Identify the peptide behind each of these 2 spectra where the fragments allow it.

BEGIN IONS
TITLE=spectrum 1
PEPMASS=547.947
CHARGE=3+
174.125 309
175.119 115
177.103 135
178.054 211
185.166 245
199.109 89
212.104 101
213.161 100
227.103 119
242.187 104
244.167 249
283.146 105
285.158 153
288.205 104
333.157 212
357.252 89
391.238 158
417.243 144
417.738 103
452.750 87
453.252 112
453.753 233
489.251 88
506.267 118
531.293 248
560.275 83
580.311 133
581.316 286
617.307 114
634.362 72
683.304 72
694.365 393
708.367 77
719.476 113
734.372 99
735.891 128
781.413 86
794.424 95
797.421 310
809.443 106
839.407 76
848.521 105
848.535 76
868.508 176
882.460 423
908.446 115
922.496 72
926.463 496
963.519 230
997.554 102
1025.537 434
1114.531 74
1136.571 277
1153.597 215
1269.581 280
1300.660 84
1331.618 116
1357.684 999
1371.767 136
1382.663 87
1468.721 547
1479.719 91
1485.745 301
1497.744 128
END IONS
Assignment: (cam)-VQGFQVEYKDFPK
Assignment confidence: 75%
Alternative assignments: anything else (25%)
Precursor neutral mass: 1640.819 Da
Peak identities: 244.167 y2 | 285.158 b2 | 333.157 QGF internal | 391.238 y3 | 489.251 b4 | 506.267 y4 | 560.275 b9-NH3++ | 617.307 b5 | 634.362 y5 | 734.372 y12-H2O++ | 797.421 y6 | 908.446 y7-H2O | 926.463 y7 | 1025.537 y8 | 1136.571 b9 | 1153.597 y9 | 1300.660 y10 | 1357.684 y11 | 1468.721 y12-NH3 | 1485.745 y12

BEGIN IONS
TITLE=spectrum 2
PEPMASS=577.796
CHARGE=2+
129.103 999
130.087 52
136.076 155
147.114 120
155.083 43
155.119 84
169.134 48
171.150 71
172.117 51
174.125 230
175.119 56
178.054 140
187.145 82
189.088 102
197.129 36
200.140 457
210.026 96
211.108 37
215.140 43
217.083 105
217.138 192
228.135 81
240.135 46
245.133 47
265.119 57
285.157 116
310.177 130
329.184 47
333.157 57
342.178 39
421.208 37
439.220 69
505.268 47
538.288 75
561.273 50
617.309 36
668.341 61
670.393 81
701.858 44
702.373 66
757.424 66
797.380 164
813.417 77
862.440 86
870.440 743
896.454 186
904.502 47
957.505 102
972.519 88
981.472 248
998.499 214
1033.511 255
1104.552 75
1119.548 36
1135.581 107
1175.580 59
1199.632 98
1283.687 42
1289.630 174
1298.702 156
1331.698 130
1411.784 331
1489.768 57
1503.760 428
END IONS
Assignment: (cam)-VQGFQVEYK
Assignment confidence: 90%
Mods: carbamidomethylation on the N-terminus; Formula: C53H79N13O16; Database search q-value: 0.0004; Protein's organism: Homo sapiens; Precursor neutral mass: 1153.577 Da
Peak identities: 129.103 a1 | 130.087 y1-NH3 | 136.076 Y immonium | 147.114 y1 | 285.157 b2 | 310.177 y2 | 333.157 QGF internal | 342.178 b3 | 421.208 y3-H2O | 439.220 y3 | 538.288 y4 | 617.309 b5 | 813.417 y6 | 870.440 y7 | 981.472 y8-NH3 | 998.499 y8

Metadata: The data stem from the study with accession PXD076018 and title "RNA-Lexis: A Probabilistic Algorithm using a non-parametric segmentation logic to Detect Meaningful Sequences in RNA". The origin of the sample is Homo sapiens. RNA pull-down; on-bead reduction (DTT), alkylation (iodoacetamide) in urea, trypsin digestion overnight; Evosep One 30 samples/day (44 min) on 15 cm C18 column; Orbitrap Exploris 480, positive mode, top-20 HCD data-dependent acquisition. The digestion used trypsin. Mass spectrometer: Orbitrap Exploris 480. Note that fragments of known charge are reported as if singly charged.